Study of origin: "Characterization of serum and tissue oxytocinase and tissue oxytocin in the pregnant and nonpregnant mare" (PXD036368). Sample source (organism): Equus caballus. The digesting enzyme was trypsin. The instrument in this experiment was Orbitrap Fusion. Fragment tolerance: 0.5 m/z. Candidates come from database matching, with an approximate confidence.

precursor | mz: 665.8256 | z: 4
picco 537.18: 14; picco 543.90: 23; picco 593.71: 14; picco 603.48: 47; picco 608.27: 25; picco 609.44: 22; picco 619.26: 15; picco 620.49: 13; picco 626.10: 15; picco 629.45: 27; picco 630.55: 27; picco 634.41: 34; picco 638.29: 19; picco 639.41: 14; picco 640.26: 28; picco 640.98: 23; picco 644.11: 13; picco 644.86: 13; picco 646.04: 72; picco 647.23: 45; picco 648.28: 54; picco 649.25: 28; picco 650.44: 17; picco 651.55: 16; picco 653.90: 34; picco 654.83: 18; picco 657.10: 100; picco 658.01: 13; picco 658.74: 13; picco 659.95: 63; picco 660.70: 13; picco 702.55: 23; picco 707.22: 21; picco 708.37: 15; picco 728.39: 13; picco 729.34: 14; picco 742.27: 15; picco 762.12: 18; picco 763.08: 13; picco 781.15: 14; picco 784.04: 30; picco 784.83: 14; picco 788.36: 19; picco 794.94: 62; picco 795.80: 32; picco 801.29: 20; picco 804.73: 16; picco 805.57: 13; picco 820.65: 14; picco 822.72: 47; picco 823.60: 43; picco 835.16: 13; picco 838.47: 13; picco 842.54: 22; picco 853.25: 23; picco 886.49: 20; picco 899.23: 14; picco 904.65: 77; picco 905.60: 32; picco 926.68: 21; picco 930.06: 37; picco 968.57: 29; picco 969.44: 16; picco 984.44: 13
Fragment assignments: 603.48 y15^3+; 626.10 b5; 853.25 b7; 904.65 y15^2+; 968.57 y16^2+
Match: NYC[Carbamidomethyl]STVQYGNAQIIEC[Carbamidomethyl]LKENKK
Certainty: very likely
Formula: C113H182N32O38S2; Theoretical neutral mass: 2659.2734 Da; Bond coverage: 3 of 21; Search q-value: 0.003; Order not fixed by the main ion series: N1-T5, Y8-K22